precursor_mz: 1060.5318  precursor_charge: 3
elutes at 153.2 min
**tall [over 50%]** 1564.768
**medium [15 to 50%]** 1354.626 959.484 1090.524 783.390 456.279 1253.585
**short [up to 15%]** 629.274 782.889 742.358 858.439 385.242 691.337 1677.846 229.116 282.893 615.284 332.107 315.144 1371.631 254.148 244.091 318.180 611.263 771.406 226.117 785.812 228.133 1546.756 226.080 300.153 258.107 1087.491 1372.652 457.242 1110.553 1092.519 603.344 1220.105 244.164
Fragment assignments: 771.406 y7, 858.439 y8 +S, 959.484 y9 +T, 1090.524 y10 +M, 1253.585 y11 +Y, 1354.626 y12 +T, 1564.768 y14 +PL, 782.889 y14++, 1677.846 y15 +I, 332.107 b3 +TDD, 629.274 b6 +PSL, 742.358 b7 +I, 1546.756 y14-H2O, 611.263 b6-H2O, 300.153 internal-IEG, 315.144 internal-WQ, 318.180 internal-GFL, 783.390 y14++ isotope
Call: TDDPSLIEGFLWQIPLTYMTSASSTIHR - probable
Bond coverage: 11 of 27
Organism: Sparus aurata

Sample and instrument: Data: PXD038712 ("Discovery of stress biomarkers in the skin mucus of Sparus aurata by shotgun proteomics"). The analysed material came from Sparus aurata. Proteins were subjected to digestion with trypsin. The spectra were recorded on Q Exactive.